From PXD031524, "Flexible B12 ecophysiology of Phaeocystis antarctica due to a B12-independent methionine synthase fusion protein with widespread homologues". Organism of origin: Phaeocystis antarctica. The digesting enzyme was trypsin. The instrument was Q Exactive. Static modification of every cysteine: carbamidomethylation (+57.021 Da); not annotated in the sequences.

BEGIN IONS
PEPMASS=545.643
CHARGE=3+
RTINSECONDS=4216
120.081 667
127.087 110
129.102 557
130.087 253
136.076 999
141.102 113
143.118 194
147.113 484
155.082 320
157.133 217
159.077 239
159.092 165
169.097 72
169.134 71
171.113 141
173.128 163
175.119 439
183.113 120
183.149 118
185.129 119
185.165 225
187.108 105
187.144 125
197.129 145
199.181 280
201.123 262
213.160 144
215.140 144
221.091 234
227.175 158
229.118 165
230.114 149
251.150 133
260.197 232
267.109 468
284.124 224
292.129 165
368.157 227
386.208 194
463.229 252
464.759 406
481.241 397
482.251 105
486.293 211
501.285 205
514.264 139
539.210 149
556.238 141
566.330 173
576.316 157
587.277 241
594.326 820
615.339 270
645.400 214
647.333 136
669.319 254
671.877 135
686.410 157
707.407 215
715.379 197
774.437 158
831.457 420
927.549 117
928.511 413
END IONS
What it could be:
1. HETLLLPGESANLIK, 99%
Mods: none; Chemical formula: C73H123N19O23; Calculated monoisotopic mass: 1633.9039 Da; Backbone bonds with an ion: 11 of 14; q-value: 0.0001; Protein match: ATPase AAA-type core domain-containing protein (PANT1444_LOCUS8047, A0A7S0EGD0); Precursor neutral mass: 1633.907 Da
Peaks accounted for:
mz,ion
129.102,y1-H2O
130.087,y1-NH3
147.113,y1
187.144,y3 2+
260.197,y2
267.109,b2
284.124,int PGE
368.157,b3
463.229,b4-H2O
464.759,y9 2+
481.241,b4
556.238,int PGESAN
566.330,a5
576.316,b5-H2O
594.326,b5
645.400,y6
707.407,b6
774.437,y7
831.457,y8
928.511,y9